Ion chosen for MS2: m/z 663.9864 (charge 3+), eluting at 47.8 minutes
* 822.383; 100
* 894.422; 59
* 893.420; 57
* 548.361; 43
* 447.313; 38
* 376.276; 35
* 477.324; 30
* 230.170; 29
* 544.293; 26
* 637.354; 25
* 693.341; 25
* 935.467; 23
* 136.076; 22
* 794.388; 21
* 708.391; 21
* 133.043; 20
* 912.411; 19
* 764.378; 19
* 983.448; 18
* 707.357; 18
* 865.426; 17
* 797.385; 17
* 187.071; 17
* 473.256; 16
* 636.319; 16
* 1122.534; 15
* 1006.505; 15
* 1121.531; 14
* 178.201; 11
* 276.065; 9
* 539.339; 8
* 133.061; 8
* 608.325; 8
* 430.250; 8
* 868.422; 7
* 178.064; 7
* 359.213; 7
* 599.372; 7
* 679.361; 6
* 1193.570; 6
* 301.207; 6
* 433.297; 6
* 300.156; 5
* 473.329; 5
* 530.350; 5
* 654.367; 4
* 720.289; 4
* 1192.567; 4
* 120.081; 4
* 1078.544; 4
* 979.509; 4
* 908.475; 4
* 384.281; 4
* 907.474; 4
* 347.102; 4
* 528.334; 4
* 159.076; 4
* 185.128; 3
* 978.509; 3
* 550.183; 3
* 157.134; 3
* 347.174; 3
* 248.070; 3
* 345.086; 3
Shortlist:
1. DC[Carbamidomethyl]HHLGIQNNFDYK[TMT6plex] [85%]
Modified residues: carbamidomethylation on C2 and a TMT 6/10/11-plex tag on K14
Elemental formula: C84[13C]4H129N24[15N]O26S
Calculated monoisotopic mass: 1988.9366 Da
Mass error: +0.4 ppm
Intensity explained: 15%
Protein: Deoxynucleoside triphosphate triphosphohydrolase SAMHD1 (Samhd1, Q60710)
Species: Mus musculus
Neutral mass: 1988.937 Da
Residues the ladder does not order: D1-C2, L5-G6, I7-F11
Peak labels: y1 = 376.276 | y2 = 539.339 | y3 = 654.367 | b2 = 276.065 | b4 = 550.183 | b6 = 720.289 | a2 = 248.070 | imm F = 120.081 | imm C(cam) = 133.043 | imm Y = 136.076 | cleaved tag = 230.170

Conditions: The sample comes from Mus musculus. The sample: run type: fraction series; material: liver; genotype: Hlcs floxed; time: 24 h fasted; tmt mix: eGFP-injected control and iCre-injected Hlcs liver knockout; fraction: 21. Digest: trypsin. Mass spectrometer: Orbitrap Fusion Lumos. Fragmentation method: HCD.